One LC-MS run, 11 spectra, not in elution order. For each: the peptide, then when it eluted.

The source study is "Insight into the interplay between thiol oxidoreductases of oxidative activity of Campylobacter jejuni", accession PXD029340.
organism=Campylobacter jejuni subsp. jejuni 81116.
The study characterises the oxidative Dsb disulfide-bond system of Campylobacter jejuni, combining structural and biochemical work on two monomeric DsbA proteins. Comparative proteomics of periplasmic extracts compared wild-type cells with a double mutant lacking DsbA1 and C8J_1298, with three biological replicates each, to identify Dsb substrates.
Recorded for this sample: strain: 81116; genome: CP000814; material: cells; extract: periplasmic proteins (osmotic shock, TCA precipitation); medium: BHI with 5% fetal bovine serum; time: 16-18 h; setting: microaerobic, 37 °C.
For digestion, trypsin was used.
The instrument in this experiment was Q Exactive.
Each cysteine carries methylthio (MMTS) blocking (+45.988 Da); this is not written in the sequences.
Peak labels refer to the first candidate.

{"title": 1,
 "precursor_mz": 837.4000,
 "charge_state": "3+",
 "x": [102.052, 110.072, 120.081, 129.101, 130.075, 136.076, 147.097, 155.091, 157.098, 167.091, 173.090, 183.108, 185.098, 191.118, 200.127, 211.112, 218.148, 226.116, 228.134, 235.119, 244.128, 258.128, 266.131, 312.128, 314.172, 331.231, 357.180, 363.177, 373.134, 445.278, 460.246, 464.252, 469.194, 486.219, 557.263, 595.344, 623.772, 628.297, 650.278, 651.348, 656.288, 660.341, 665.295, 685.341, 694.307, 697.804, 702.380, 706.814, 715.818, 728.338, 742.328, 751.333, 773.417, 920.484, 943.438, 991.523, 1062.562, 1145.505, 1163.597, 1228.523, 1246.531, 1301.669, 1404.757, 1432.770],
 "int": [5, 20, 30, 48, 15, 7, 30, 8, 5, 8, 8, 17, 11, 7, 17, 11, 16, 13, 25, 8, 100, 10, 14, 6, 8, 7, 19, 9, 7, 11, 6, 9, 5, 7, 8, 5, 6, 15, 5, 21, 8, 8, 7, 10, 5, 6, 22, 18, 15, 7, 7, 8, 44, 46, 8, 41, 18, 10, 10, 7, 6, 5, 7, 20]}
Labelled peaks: y2 at 218.148, y3 at 331.231, y4 at 445.278, y6 at 702.380, y7 at 773.417, y8 at 920.484, y9 at 991.523, y10 at 1062.562, y11 at 1163.597, b2 at 228.134, b3 at 357.180, b4 at 486.219, b5 at 557.263, b8 at 943.438, b10 at 1145.505, b11 at 1246.531, b11 2+ at 623.772, y1-H2O at 129.101, y6-NH3 at 685.341, b4-NH3 at 469.194, b11-H2O at 1228.523, b12-H2O 2+ at 665.295, b13-H2O 2+ at 715.818, b14-H2O 2+ at 751.333, internal TAA at 244.128, internal NEE at 373.134, imm F at 120.081
Best hit: LNEEAEKESDTTTAAFAQENIAK (almost certain)
Recorded at 69.3 min

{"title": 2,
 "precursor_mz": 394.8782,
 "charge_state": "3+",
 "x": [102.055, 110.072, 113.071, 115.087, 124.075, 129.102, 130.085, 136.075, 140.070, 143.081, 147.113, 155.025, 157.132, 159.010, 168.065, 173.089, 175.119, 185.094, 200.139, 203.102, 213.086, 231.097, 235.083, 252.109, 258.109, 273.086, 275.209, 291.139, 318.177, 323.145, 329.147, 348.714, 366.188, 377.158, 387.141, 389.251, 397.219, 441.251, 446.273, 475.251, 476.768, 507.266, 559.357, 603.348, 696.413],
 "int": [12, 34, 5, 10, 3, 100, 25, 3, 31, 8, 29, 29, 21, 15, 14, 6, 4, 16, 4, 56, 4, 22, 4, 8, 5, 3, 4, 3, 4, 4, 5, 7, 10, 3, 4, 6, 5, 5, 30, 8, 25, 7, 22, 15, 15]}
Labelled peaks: y1 at 147.113, y2 at 275.209, y4 at 389.251, y5 at 446.273, y6 at 559.357, y7 at 696.413, y7 2+ at 348.714, y9 2+ at 441.251, y10 2+ at 476.768, b2 at 231.097, y1-H2O at 129.102, y1-NH3 at 130.085, y8-NH3 2+ at 397.219, b2-H2O at 213.086, a2 at 203.102, internal AA-CO at 115.087, internal AA at 143.081, internal NH at 252.109, internal ANH at 323.145, imm E at 102.055, imm H at 110.072
Best hit: TEAANHLGGGKK (almost certain)
Recorded at 16.1 min

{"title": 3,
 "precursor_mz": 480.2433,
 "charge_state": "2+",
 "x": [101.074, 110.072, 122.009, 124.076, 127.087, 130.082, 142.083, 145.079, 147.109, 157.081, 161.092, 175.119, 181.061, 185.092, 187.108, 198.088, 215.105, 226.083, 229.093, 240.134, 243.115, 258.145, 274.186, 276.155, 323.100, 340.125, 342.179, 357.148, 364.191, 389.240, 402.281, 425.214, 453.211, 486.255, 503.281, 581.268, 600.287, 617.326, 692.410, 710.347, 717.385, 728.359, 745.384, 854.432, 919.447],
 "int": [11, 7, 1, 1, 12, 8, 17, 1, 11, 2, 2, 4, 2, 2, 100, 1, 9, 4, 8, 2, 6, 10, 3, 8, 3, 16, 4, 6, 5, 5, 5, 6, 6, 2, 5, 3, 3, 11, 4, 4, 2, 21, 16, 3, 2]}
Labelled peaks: y2 at 276.155, y3 at 389.240, y4 at 503.281, y5 at 617.326, y6 at 745.384, b2 at 215.105, y2-H2O at 258.145, y4-NH3 at 486.255, y6-NH3 at 728.359, y6-H2O 2+ at 364.191, a2 at 187.108, internal NN at 229.093, internal VQN at 342.179
Best hit: DVQNNLEK (almost certain)
Recorded at 25.3 min

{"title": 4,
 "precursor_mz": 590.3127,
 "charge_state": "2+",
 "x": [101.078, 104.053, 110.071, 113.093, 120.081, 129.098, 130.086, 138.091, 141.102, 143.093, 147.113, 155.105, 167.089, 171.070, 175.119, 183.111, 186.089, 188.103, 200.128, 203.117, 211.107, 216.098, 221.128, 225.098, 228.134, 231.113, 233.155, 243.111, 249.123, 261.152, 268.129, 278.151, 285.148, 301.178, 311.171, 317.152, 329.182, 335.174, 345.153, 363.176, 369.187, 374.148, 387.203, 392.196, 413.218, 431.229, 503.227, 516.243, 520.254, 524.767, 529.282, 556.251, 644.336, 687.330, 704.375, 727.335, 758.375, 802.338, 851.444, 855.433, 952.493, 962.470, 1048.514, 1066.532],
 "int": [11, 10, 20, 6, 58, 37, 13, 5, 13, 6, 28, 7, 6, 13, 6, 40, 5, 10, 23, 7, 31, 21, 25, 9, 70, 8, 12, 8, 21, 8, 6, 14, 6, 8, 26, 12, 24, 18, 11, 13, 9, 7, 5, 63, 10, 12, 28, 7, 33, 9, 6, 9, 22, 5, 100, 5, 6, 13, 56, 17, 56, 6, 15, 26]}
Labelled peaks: y1 at 147.113, y2 at 278.151, y3 at 335.174, y4 at 392.196, y5 at 520.254, y7 at 704.375, y8 at 851.444, y9 at 952.493, y10 at 1066.532, b2 at 228.134, b3 at 329.182, y1-NH3 at 130.086, y5-NH3 at 503.227, y10-H2O 2+ at 524.767, b2-NH3 at 211.107, b3-H2O at 311.171, internal QG at 186.089, internal NT-CO at 188.103, internal NT at 216.098, internal TF-CO at 221.128, internal TF-H2O at 231.113, internal QGG at 243.111, internal TF at 249.123, internal QGGM at 374.148, imm M at 104.053, imm F at 120.081
Best hit: INTFLAQGGMK (almost certain)
Recorded at 71.1 min

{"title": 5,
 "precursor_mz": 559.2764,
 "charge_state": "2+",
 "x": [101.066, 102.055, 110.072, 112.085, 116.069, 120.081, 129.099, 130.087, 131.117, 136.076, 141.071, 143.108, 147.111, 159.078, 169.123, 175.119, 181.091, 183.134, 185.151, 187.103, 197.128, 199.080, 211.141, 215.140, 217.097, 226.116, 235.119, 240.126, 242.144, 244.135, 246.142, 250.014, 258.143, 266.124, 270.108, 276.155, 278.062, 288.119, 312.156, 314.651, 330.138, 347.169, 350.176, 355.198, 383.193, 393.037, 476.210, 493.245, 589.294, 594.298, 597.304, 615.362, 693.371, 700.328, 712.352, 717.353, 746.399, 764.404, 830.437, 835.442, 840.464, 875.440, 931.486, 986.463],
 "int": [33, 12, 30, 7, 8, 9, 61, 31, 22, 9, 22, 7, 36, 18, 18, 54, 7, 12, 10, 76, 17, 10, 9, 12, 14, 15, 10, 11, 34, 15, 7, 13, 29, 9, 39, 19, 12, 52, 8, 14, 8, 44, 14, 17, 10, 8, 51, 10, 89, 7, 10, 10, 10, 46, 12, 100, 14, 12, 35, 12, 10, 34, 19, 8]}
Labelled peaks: y1 at 175.119, y3 at 347.169, y4 at 476.210, y5 at 589.294, y6 at 717.353, y7 at 830.437, y8 at 931.486, b3 at 288.119, y3-NH3 at 330.138, y6-NH3 at 700.328, y6-H2O 2+ at 350.176, b3-H2O at 270.108, b4-H2O at 383.193, a2 at 159.078, internal TL-H2O at 197.128, internal TL at 215.140, imm E at 102.055
Best hit: ADTLQIEGDR (almost certain)
Recorded at 49.8 min

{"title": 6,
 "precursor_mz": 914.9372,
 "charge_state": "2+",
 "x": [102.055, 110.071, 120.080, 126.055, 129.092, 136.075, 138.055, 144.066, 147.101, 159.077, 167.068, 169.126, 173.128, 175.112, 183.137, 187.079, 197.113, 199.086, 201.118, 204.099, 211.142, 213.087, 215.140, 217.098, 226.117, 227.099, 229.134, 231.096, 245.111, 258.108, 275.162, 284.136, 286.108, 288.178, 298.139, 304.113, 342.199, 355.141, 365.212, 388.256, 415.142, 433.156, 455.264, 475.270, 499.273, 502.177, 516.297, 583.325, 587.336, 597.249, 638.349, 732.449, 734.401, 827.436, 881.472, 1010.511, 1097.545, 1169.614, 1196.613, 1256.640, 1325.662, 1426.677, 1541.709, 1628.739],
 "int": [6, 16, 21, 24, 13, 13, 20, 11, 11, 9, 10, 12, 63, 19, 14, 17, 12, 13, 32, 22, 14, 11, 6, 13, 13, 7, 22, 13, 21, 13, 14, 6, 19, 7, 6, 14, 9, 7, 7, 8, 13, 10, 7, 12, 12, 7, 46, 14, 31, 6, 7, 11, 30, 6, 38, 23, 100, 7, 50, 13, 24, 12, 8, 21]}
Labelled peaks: y4 at 516.297, y5 at 587.336, y6 at 734.401, y7 at 881.472, y8 at 1010.511, y9 at 1097.545, y10 at 1196.613, y11 at 1325.662, y14 at 1628.739, y4-NH3 at 499.273, a2 at 173.128, internal TE-H2O at 213.087, internal TE at 231.096, internal SDT at 304.113, internal SDTE at 433.156, imm E at 102.055, imm F at 120.080
Best hit: SISDTEVSEFFAPMLR (highly likely)
Recorded at 156.6 min

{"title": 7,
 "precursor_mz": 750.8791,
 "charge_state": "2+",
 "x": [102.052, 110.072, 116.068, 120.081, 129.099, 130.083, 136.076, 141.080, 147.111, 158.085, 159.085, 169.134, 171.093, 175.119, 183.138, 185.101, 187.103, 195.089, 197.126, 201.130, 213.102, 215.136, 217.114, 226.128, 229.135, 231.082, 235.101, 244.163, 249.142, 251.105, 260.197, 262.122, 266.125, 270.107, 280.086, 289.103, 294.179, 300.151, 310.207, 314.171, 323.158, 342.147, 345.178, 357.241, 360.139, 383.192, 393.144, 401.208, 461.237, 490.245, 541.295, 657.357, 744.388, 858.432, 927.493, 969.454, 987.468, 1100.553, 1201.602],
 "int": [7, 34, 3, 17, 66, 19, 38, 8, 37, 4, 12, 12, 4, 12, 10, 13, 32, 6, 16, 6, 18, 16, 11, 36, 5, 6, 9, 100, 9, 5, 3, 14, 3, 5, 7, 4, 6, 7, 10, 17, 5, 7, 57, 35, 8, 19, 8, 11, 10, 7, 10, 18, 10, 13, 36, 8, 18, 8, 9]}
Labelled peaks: y1 at 147.111, y4 at 461.237, y6 at 657.357, y7 at 744.388, y8 at 858.432, y9 at 987.468, y10 at 1100.553, y11 at 1201.602, b3 at 300.151, b4 at 401.208, y9-H2O at 969.454, b4-H2O at 383.192
Best hit: GELTIENSPVDAQK (almost certain)
Recorded at 64.9 min

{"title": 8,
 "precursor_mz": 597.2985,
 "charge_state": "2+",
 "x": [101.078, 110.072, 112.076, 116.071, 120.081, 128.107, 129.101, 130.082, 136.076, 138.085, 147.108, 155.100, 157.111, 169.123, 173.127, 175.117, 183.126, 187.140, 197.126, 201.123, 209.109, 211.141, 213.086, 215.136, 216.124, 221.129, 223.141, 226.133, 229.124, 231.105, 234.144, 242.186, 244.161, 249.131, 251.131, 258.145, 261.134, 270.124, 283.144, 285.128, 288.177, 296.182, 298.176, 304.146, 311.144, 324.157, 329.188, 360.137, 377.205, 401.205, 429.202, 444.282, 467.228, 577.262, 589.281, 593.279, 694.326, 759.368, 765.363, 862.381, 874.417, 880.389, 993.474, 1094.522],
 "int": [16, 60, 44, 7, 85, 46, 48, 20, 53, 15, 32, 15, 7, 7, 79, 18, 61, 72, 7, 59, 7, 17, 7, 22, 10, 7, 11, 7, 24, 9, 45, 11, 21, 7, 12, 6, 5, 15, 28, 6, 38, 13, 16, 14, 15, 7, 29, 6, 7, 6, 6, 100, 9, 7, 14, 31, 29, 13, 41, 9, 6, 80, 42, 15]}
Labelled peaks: y2 at 234.144, y4 at 444.282, y5 at 593.279, y6 at 694.326, y7 at 765.363, y8 at 880.389, y9 at 993.474, y10 at 1094.522, b2 at 201.123, y1-H2O at 129.101, y8-H2O at 862.381, a2 at 173.127, internal PLS at 298.176, internal TLDA at 401.205
Best hit: VTLDATCPLSK (almost certain)
Recorded at 95.1 min

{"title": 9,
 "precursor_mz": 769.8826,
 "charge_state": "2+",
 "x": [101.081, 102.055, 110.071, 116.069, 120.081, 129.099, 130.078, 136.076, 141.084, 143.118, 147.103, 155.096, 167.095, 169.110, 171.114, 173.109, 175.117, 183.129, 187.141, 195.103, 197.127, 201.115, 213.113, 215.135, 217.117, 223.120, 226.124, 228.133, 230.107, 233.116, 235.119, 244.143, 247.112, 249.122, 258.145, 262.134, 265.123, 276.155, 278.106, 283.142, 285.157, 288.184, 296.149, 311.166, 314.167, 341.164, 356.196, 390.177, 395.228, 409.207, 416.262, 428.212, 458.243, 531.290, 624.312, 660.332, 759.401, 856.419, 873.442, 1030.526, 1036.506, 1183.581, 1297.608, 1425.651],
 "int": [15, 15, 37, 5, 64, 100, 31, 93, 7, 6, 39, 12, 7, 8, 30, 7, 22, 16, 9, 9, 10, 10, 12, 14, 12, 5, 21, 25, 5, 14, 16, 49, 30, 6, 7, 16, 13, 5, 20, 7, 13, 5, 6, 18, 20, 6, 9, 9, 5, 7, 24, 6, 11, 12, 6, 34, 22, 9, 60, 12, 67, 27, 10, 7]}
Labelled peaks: y1 at 175.117, y3 at 416.262, y4 at 531.290, y5 at 660.332, y6 at 759.401, y7 at 873.442, y8 at 1036.506, y9 at 1183.581, y10 at 1297.608, b2 at 171.114, b4 at 356.196, y7-NH3 at 856.419, y7-H2O 2+ at 428.212, a2 at 143.118, internal GANF at 390.177, imm E at 102.055, imm F at 120.081, imm Y at 136.076
Best hit: IGANFYNVEDQIR (almost certain)
Recorded at 95.8 min

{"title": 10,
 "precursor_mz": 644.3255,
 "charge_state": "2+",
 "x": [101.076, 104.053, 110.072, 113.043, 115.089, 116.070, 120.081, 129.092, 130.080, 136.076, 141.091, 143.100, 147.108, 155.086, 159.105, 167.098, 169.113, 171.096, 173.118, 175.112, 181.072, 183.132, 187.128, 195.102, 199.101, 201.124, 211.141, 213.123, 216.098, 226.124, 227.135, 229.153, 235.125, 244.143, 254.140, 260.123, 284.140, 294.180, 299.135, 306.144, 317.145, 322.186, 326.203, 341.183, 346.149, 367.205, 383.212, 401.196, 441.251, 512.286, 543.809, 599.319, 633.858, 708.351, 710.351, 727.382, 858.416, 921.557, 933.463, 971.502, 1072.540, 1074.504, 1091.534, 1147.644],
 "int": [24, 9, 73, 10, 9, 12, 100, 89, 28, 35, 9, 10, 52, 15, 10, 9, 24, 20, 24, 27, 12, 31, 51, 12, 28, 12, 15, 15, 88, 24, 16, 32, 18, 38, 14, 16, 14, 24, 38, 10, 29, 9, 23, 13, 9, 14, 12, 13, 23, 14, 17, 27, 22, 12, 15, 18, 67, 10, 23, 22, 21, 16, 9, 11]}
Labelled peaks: y2 at 294.180, y3 at 441.251, y4 at 512.286, y5 at 599.319, y6 at 727.382, y7 at 858.416, y8 at 971.502, y9 at 1072.540, b2 at 216.098, b3 at 317.145, y6-NH3 at 710.351, b3-H2O at 299.135, internal SAF at 306.144, imm M at 104.053, imm F at 120.081
Best hit: TNTIMQSAFFK (almost certain)
Recorded at 100.6 min

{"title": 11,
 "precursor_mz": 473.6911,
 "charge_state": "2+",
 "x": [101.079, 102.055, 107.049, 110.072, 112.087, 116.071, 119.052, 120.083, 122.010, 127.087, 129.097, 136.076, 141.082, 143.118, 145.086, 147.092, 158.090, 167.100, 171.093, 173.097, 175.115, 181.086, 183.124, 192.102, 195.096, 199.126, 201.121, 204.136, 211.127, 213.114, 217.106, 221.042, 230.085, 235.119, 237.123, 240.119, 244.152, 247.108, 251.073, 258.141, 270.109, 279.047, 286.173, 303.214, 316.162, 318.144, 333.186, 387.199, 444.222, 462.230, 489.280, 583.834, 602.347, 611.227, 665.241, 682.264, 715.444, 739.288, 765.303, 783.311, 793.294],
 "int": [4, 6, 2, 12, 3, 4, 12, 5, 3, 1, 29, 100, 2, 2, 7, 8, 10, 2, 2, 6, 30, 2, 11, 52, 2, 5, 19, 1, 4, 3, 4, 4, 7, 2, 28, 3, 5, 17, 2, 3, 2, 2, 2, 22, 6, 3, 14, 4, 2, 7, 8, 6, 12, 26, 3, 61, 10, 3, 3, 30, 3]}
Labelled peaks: y3 at 333.186, y4 at 462.230, y5 at 611.227, y6 at 682.264, y7 at 783.311, y1-NH3 at 158.090, y3-NH3 at 316.162, y4-H2O at 444.222, y6-NH3 at 665.241, y7-H2O at 765.303, b2-H2O at 247.108, b3-H2O at 318.144, a2 at 237.123, internal AC at 221.042, internal CE at 279.047, imm E at 102.055, imm R-NH3 at 112.087, imm Y at 136.076
Best hit: YTACESAR (almost certain)
Recorded at 30.6 min